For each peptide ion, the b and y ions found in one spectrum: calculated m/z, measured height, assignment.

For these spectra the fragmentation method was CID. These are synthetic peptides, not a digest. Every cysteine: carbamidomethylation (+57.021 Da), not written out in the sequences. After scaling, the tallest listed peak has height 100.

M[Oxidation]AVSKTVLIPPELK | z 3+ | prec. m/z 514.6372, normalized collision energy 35
147.113 1 y1+
195.123 1 y3++
219.080 3 b2+
260.197 4 y2+
267.141 1 b5++
292.176 21 y5++
318.148 5 b3+
348.718 5 y6++
367.199 5 b7++
389.239 1 y3+
405.180 4 b4+
405.260 4 y7++
423.741 26 b8++
454.794 1 y8++
480.283 39 b9++
486.292 9 y4+
505.318 8 y9++
528.810 1 b10++
533.275 2 b5+
569.366 1 y10++
577.336 1 b11++
583.345 100 y5+
612.882 9 y11++
634.323 2 b6+
641.857 2 b12++
696.429 15 y6+
697.935 7 y13++
698.399 3 b13++
733.391 9 b7+
809.513 8 y7+
846.475 24 b8+
908.582 1 y8+
959.559 10 b9+
1009.629 1 y9+
1056.612 1 b10+

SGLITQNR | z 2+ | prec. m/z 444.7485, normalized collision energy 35
145.061 1 b2+
175.119 2 y1+
258.145 34 b3+
289.162 13 y2+
316.180 3 y5++
371.229 35 b4+
372.722 19 y6++
401.233 3 y7++
417.220 24 y3+
472.277 10 b5+
518.268 100 y4+
600.335 7 b6+
631.352 40 y5+
714.378 2 b7+
744.436 2 y6+
801.458 1 y7+

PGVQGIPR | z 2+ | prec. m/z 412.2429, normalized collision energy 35
155.081 43 b2+
175.119 4 y1+
254.150 38 b3+
272.172 55 y2+
285.672 3 y5++
335.206 8 y6++
363.716 1 y7++
382.208 41 b4+
385.256 11 y3+
439.230 6 b5+
442.277 100 y4+
552.314 27 b6+
570.336 97 y5+
649.367 3 b7+
669.404 33 y6+
726.426 42 y7+

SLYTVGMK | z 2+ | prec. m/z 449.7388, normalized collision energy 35
147.113 1 y1+
201.123 24 b2+
268.149 1 y5++
278.153 1 y2+
335.175 3 y3+
349.681 7 y6++
364.187 4 b3+
406.223 1 y7++
434.243 2 y4+
465.234 1 b4+
535.291 9 y5+
564.303 1 b5+
621.324 1 b6+
698.354 100 y6+
752.365 1 b7+
811.438 1 y7+

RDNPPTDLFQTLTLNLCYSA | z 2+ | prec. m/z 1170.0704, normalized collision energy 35
340.150 2 y3+
386.178 5 b3+
483.231 5 b4+
500.181 28 y4+
580.284 3 b5+
613.265 11 y5+
643.312 4 b11++
681.331 5 b6+
699.854 7 b12++
727.308 32 y6+
750.378 5 b13++
796.358 23 b7+
806.920 6 b14++
840.392 17 y7+
909.442 32 b8+
920.484 28 b16++
941.440 32 y8+
1000.499 33 b17++
1054.524 27 y9+
1056.511 47 b9+
1082.031 21 b18++
1155.571 17 y10+
1184.569 30 b10+
1283.630 18 y11+
1285.617 19 b11+
1398.701 70 b12+
1430.698 12 y12+
1499.749 35 b13+
1543.782 8 y13+
1612.833 100 b14+
1658.809 3 y14+
1726.876 18 b15+
1839.960 36 b16+
1953.963 13 y17+